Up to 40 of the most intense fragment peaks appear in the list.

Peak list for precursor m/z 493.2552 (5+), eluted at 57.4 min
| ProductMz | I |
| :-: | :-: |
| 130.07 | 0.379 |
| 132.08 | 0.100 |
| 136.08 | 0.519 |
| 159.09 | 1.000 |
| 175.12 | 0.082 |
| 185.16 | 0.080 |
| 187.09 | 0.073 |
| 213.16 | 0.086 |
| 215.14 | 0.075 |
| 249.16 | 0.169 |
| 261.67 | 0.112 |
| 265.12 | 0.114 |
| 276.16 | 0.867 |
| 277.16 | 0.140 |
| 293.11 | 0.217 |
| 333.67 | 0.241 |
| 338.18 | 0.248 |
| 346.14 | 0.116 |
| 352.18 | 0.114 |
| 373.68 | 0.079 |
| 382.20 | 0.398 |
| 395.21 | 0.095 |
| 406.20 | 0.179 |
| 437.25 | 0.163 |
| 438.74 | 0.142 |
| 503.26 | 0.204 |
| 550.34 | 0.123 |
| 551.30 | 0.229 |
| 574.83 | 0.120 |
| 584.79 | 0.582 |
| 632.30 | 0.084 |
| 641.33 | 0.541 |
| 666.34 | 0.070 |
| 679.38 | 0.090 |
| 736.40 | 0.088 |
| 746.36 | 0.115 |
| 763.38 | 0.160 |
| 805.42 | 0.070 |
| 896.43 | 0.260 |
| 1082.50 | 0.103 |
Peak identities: y_1 +R = 175.12; y_4 +YRG = 551.30; y_4²⁺ = 276.16; y_5 +N[Deamidated] = 666.34; y_5²⁺ = 333.67; y_6 +P = 763.38; y_6²⁺ = 382.20; y_7²⁺ +L = 438.74; y_8²⁺ +E = 503.26; y_9²⁺ +Y = 584.79; y_10²⁺ +L = 641.33; b_3 +SLH = 338.18; b_4 +V = 437.25; b_5 +L = 550.34; b_6 +E = 679.38; b_7 +G = 736.40; b_8 +C[Carbamidomethyl] = 896.43; b_9 +W = 1082.50; y_6-NH3 = 746.36; y_6-NH3²⁺ = 373.68; int. VL-CO = 185.16; int. VL = 213.16; int. LY-CO = 249.16; int. YE-CO = 265.12; int. LY = 277.16; int. YE = 293.11; int. LYE = 406.20; immonium Y = 136.08; immonium W = 159.09
Hits:
  SLHVLEGC[Carbamidomethyl]WVLYELPN[Deamidated]YRGR, probability 0.99
Molecular formula: C112H168N30O31S
Precursor mass error: +7.4 ppm
Explained intensity: 84%
Backbone bonds with an ion: 15 of 19
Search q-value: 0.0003
From protein: Gamma-crystallin C (CRYGC, P07315)
Protein positions: 123-142
Observed mass: 2461.240 Da

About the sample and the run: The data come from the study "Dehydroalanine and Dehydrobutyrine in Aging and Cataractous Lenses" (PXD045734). Sample origin: Homo sapiens. Conditions of this sample: material: lens fiber cells; extract: urea-insoluble fraction; lens region: inner nucleus. Proteins were proteolysed with trypsin. Acquisition: HCD on Q Exactive.